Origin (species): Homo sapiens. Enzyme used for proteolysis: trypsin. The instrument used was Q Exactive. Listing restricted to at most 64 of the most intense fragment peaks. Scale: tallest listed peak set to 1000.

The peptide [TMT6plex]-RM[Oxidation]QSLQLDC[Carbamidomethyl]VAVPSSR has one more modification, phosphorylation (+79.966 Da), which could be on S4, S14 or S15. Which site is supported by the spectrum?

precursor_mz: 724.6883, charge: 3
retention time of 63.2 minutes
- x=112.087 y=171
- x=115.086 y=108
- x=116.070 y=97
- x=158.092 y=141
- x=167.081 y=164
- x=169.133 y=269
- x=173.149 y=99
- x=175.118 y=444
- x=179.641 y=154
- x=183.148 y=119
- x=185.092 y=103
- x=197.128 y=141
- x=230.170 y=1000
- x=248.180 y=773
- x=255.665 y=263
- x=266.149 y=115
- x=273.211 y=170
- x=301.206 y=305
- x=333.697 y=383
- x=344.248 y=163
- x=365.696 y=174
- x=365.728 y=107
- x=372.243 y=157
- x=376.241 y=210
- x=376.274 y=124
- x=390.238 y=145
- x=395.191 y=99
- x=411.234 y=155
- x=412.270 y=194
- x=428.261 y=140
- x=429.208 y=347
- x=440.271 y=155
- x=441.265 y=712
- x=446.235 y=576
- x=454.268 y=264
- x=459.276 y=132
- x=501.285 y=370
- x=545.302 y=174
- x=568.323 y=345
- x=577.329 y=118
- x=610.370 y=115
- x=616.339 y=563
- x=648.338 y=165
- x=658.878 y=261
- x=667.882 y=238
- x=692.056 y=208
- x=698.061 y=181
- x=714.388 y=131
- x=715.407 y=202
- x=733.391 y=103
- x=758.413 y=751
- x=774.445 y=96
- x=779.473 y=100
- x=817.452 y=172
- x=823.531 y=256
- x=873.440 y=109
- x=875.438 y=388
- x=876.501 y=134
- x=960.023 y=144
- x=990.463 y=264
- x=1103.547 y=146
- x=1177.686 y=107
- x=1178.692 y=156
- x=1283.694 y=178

S4 fits y4 at 446.235, y6 at 616.339 and y8 at 875.438; the alternative, S14, fails to. Ion evidence (y4 at 446.235, y6 at 616.339 and y8 at 875.438) fits S4, not S15. Modification site S4, peptide [TMT6plex]-RM[Oxidation]QS[Phospho]LQLDC[Carbamidomethyl]VAVPSSR.

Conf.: 99%
Labelled peaks: 230.170 is whole tag, 446.235 is y4, 616.339 is y6, 175.118 is y1, 875.438 is y8, 429.208 is y4-NH3, 990.463 is y9, 715.407 is y7, 545.302 is y5, 365.696 is b4-H3PO4++, 112.087 is R-NH3 immonium, 1103.547 is y10, 158.092 is y1-NH3